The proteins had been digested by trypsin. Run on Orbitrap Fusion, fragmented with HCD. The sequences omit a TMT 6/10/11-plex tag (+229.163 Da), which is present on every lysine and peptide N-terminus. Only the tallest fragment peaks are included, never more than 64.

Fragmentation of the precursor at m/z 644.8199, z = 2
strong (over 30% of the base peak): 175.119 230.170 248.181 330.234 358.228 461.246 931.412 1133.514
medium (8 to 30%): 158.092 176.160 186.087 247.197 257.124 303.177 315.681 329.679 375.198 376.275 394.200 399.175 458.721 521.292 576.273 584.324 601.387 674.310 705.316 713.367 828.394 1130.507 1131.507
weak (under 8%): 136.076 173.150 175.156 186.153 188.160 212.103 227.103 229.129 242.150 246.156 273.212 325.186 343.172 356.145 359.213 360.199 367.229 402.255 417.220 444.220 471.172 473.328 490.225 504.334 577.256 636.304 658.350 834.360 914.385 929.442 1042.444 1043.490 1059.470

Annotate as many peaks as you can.
  158.092 y1-NH3
  175.119 y1
  186.087 internal NA
  227.103 internal PE
  229.129 y2-NH3
  230.170 intact tag
  246.156 y2
  330.234 a1
  343.172 y3-NH3
  356.145 internal PEE
  358.228 b1
  360.199 y3
  444.220 y4-NH3
  461.246 y4
  471.172 internal PEED
  576.273 y5
  584.324 b3
  636.304 precursor-NH3^2+
  705.316 y6
  713.367 b4
  828.394 b5
  834.360 y7
  914.385 y8-NH3
  929.442 b6
  931.412 y8
  1043.490 b7

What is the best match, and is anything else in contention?
QPEEDTNAR - 99%

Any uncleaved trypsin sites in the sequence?
Missed cleavages: none.

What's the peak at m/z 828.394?
mz=828.394; ion=b5; description=the first 5 residues (QPEED), charge 1+

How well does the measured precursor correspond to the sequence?
-0.4 ppm, based on a calculated m/z of 644.8202.

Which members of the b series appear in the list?
b1, b3, b4, b5, b6 and b7.